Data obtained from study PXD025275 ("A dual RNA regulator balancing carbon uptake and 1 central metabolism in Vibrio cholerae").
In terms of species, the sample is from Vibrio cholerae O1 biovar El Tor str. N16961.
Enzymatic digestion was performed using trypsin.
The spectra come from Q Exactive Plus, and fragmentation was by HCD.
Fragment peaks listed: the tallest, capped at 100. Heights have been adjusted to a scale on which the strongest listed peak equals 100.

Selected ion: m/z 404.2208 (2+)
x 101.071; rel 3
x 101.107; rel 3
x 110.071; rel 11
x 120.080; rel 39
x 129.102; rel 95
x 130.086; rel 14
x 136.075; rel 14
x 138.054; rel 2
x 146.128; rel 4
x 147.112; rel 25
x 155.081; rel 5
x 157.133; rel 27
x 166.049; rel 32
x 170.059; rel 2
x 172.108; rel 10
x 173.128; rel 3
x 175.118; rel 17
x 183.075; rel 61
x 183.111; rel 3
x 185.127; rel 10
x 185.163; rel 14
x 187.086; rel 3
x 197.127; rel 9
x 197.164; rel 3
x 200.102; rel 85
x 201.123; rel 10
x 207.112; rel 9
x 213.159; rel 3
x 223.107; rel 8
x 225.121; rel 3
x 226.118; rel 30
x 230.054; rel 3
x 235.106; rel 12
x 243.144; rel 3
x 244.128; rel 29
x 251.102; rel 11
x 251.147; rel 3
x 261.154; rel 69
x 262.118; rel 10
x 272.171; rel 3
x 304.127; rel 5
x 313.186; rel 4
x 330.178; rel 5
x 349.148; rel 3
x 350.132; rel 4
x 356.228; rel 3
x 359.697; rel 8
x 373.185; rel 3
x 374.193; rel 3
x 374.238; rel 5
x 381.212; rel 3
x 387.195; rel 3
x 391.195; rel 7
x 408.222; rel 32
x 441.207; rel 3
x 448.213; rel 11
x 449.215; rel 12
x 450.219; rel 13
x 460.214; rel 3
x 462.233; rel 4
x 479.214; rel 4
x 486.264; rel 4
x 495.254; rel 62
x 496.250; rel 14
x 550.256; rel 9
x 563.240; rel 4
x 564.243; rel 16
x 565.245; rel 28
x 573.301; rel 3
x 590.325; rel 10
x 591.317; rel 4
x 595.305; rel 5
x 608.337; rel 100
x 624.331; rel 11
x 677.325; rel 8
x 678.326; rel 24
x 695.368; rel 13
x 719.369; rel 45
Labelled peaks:
147.112: y1
261.154: y2
408.222: y3
495.254: y4
608.337: y5
200.102: b2
313.186: b3
129.102: y1-H2O
130.086: y1-NH3
243.144: y2-H2O
244.128: y2-NH3
391.195: y3-NH3
590.325: y5-H2O
591.317: y5-NH3
719.369: y6-NH3
359.697: y6-H2O²⁺
183.075: b2-NH3
172.108: a2
173.128: internal LS-CO
183.111: internal LS-H2O
201.123: internal LS
207.112: internal SF-CO
235.106: internal SF
262.118: internal FN
349.148: internal SFN
462.233: internal LSFN
101.071: Q immonium
101.107: K immonium
120.080: F immonium
Best match: AQLSFNK (confidence 0.99)
Modified residues: none
Precursor mass error: -2.0 ppm
Bond coverage: 5 of 6
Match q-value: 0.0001
Protein match: Polar flagellar FlgN (VC_2205, Q9KQ02)
Location: 103-109
Species: Vibrio cholerae
Observed mass: 806.427 Da
Stretches of unproven order: A1-Q2